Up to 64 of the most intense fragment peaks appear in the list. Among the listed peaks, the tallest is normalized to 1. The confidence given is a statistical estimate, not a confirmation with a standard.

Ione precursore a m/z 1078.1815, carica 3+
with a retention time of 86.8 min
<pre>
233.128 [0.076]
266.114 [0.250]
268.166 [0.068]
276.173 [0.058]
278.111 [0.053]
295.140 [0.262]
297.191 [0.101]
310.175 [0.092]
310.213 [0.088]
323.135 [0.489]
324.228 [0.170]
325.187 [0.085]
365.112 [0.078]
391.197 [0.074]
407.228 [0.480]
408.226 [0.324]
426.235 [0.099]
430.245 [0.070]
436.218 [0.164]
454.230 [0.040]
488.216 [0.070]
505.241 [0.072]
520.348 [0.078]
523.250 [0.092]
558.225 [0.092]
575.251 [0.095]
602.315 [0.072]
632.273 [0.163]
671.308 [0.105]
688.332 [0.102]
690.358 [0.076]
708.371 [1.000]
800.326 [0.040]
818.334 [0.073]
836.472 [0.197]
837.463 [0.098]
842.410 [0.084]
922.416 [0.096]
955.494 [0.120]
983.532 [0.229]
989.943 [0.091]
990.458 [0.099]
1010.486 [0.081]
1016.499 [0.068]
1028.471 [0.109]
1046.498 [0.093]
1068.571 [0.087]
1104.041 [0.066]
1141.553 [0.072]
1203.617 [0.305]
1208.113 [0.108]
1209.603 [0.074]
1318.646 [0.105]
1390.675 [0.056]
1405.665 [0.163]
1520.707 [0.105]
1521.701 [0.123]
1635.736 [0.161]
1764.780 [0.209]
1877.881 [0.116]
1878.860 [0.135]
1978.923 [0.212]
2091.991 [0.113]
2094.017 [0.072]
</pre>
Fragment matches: -
Sequences that fit: unassigned

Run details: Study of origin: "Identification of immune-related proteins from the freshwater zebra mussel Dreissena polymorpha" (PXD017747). organism=Dreissena polymorpha. Cleaved with trypsin. Which instrument? Q Exactive HF.